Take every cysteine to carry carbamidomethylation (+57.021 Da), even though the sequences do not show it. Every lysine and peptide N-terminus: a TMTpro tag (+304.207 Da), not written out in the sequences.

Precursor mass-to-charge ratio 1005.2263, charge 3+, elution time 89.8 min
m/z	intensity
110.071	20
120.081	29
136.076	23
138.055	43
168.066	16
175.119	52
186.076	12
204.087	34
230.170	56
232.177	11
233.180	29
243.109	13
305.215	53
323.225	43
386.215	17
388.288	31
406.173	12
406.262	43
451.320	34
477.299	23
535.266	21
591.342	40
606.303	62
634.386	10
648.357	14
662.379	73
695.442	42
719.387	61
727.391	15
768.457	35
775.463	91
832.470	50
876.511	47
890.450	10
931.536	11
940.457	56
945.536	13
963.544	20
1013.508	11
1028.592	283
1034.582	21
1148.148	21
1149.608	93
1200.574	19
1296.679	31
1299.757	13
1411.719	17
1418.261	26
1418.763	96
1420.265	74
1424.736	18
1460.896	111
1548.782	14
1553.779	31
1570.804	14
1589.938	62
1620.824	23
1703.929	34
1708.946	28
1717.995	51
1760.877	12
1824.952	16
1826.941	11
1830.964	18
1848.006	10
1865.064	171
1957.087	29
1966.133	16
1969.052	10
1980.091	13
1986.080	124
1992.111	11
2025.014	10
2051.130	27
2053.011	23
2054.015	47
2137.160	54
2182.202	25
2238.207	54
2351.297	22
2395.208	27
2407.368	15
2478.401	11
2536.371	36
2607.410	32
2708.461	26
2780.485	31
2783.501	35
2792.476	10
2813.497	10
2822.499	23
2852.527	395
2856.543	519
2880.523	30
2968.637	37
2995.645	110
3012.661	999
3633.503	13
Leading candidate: TANALTSADFQEKPVIIASCLR [99%]
Molecular formula: C120[13C]14H223N31[15N]4O40S
Precursor error: +0.2 ppm
Bond coverage: 19 of 21
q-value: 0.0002
Peak assignments: [(175.119, "y(1) +R"), (535.266, "y(4) +SCL"), (606.303, "y(5) +A"), (719.387, "y(6) +I"), (832.470, "y(7) +I"), (931.536, "y(8) +V"), (1028.592, "y(9) +P"), (1460.896, "y(10) +K"), (1589.938, "y(11) +E"), (1717.995, "y(12) +Q"), (1865.064, "y(13) +F"), (1980.091, "y(14) +D"), (2051.130, "y(15) +A"), (406.262, "b(1) +T"), (477.299, "b(2) +A"), (591.342, "b(3) +N"), (662.379, "b(4) +A"), (775.463, "b(5) +L"), (876.511, "b(6) +T"), (963.544, "b(7) +S"), (1034.582, "b(8) +A"), (1149.608, "b(9) +D"), (1296.679, "b(10) +F"), (1424.736, "b(11) +Q"), (1553.779, "b(12) +E"), (1986.080, "b(13) +K"), (2182.202, "b(15) +PV"), (1148.148, "b(16)++ +I"), (945.536, "b(7)-H2O"), (1969.052, "b(13)-NH3"), (2708.461, "b(20)-H2O"), (634.386, "a(4)"), (120.081, "immonium F"), (305.215, "tag ion")]

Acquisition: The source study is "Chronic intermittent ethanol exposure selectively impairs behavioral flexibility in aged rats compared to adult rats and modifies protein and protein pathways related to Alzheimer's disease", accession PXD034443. Sample from Rattus norvegicus. Sample conditions: material: hippocampus; time: young adult (8 weeks old at start); tmt mix: ethanol gavage and water gavage rats; fraction: 9. Enzyme used for proteolysis: trypsin. Spectrometer: Q Exactive HF.